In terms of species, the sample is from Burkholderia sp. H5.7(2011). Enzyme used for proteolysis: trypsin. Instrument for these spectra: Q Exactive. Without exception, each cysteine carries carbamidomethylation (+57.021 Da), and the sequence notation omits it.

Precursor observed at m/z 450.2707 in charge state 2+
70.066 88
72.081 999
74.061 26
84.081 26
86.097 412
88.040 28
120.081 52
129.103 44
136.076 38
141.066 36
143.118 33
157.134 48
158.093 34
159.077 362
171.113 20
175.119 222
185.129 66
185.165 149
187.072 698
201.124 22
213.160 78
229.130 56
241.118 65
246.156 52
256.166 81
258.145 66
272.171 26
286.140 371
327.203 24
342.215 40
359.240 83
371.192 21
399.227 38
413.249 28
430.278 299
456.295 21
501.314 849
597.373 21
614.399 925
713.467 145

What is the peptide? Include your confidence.
DAVLAALAR
Estimated probability: 0.99
Also possible: none found

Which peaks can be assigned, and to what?
V immonium 72.081; y6 614.399; y5 501.314; b2 187.072; L/I immonium 86.097; b3 286.140; a2 159.077; y4 430.278; y1 175.119; internal VL-28 185.165; y7 713.467; y3 359.240; internal LAA 256.166; internal VL 213.160; internal LA 185.129; a3 258.145; y2-17 229.130; y2 246.156; internal LA-28 157.134; y3-17 342.215; b4 399.227; y1-17 158.093; internal AV-28 143.118; a1 88.040; y4-17 413.249; internal AALA 327.203; y6-17 597.373; internal AV 171.113

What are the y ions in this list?
y1, y2, y3, y4, y5, y6 and y7.

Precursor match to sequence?
m/z (calc) = 450.2691; error = +3.6 ppm.

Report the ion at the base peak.
It is V immonium at m/z 72.081: the immonium ion of valine.

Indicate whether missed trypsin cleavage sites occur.
Missed sites: 0.